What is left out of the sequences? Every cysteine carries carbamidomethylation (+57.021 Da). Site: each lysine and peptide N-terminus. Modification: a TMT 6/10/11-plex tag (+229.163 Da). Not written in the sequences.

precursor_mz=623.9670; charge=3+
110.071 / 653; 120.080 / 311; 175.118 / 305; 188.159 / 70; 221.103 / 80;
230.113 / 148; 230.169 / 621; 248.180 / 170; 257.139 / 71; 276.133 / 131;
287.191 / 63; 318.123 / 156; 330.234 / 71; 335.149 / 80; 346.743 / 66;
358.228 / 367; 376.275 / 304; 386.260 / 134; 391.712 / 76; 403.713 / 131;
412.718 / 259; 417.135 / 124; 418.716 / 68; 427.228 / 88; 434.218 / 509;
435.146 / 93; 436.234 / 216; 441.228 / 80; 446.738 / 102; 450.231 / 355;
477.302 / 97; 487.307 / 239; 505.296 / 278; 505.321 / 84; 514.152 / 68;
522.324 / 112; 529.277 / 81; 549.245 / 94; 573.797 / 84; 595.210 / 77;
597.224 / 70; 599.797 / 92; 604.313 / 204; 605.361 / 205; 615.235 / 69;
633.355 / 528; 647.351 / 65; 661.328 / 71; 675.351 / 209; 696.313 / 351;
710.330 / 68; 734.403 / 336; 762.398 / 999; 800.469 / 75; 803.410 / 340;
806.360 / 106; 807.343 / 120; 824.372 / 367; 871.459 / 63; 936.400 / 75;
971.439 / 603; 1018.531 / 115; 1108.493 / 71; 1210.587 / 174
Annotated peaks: 175.118 y1 +R, 335.149 y2 +C, 434.218 y3 +V, 549.245 y4 +D, 696.313 y5 +F, 824.372 y6 +Q, 971.439 y7 +F, 1108.493 y8 +H, 358.228 b1 +Q, 505.296 b2 +F, 633.355 b3 +Q, 762.398 b4 +E, 450.231 b5^2 +H, 661.328 b8^2 +FQF, 318.123 y2-NH3, 806.360 y6-H2O, 807.343 y6-NH3, 441.228 b5-H2O^2, 710.330 b9-NH3^2, 330.234 a1, 477.302 a2, 605.361 a3, 734.403 a4, 276.133 int. FQ, 110.071 H immonium, 120.080 F immonium, 230.169 tag ion
Hits:
1) QFQEHFQFDVCR (99%)
Molecular formula: C81[13C]4H121N22[15N]O23S | Theoretical neutral mass: 1868.8831 Da | Precursor error: -2.1 ppm | Backbone bonds with an ion: 11 of 11 | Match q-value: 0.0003

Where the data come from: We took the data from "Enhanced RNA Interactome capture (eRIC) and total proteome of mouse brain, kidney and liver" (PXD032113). Species sampled: Mus musculus. Recorded for this sample: strain: C57BL/6J; genotype: wild type. Peptides were produced with trypsin as the protease. The measurements were made on Orbitrap Fusion Lumos.